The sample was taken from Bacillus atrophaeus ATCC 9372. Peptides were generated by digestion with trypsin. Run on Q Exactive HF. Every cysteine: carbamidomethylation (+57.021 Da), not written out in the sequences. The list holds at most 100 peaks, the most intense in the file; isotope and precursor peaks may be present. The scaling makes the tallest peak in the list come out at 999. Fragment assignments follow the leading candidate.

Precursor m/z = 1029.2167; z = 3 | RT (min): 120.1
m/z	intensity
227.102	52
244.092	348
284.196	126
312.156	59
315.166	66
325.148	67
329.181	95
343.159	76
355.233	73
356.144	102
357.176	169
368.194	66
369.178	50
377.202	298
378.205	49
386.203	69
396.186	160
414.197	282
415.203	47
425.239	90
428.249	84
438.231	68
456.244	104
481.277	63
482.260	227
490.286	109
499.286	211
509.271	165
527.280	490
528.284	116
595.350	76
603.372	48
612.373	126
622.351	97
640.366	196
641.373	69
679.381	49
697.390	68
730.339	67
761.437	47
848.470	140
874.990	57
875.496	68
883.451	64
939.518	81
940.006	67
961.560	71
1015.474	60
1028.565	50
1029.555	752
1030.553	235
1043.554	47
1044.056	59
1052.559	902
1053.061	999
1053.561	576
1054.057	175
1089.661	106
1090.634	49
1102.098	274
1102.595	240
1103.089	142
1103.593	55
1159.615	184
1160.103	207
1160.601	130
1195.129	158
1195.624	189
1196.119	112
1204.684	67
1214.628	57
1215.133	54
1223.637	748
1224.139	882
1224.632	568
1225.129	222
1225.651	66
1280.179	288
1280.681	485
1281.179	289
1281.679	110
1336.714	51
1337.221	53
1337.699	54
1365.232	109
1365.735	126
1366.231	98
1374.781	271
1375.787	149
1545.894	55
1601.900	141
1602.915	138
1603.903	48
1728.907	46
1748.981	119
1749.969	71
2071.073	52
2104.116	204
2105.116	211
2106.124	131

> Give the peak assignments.
y3 (377.20); y4 (490.29); y5 (603.37); y7 (761.44); y8 (848.47); y9 (961.56); y9^2+ (481.28); y10 (1089.66); y11 (1204.68); y13 (1374.78); y16 (1601.90); y17 (1748.98); y17^2+ (874.99); y18^2+ (939.52); y20 (2104.12); y20^2+ (1052.56); y21^2+ (1102.10); y22^2+ (1159.62); y23^2+ (1195.13); y24^2+ (1223.64); y25^2+ (1280.18); y26^2+ (1336.71); y27^2+ (1365.23); b3 (244.09); b4 (357.18); b5 (414.20); b6 (527.28); b7 (640.37); b8 (697.39); b10 (883.45); y20-H2O^2+ (1043.55); y24-H2O^2+ (1214.63); b5-H2O (396.19); b6-H2O (509.27); b7-H2O (622.35); b8-H2O (679.38); a4 (329.18); a5 (386.20); a6 (499.29); a7 (612.37); internal PE (227.10); internal LGL (284.20); internal DVP (312.16); internal GDLG (343.16); internal LLGA (355.23); internal PEE (356.14); y3 13C (378.21); b5 13C (415.20); b6 13C (528.28); b7 13C (641.37); y17^2+ 13C (875.50); y20-H2O^2+ 13C (1044.06); y20^2+ 13C (1053.06); y20^2+ 13C2 (1053.56); y20^2+ 13C3 (1054.06); y21^2+ 13C (1102.60); y21^2+ 13C2 (1103.09); y21^2+ 13C3 (1103.59); y23^2+ 13C (1195.62); y23^2+ 13C2 (1196.12); y24-H2O^2+ 13C (1215.13); y24^2+ 13C (1224.14); y24^2+ 13C2 (1224.63); y24^2+ 13C3 (1225.13); y25^2+ 13C (1280.68); y25^2+ 13C2 (1281.18); y25^2+ 13C3 (1281.68); y26^2+ 13C (1337.22); y27^2+ 13C (1365.74); y27^2+ 13C2 (1366.23); y13 13C (1375.79); y16 13C (1602.92); y20 13C (2105.12); y20 13C2 (2106.12)

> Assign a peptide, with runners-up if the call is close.
AGDLGLLGADVPEEFGGIGLDKISSALITEK
Probability correct: 99%

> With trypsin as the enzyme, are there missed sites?
1 (after K22).

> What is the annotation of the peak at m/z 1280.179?
The ion y25^2+ gives the peak at m/z 1280.179; it corresponds to the last 25 residues (LGADVPEEFGGIGLDKISSALITEK), charge 2+.

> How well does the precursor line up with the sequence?
m/z (calc) = 1029.2150; error = +1.7 ppm.

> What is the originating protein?
FAD dependent acyl-CoA dehydrogenase (BATR1942_14330, A0ABN3ZFG1), residues 71 to 101.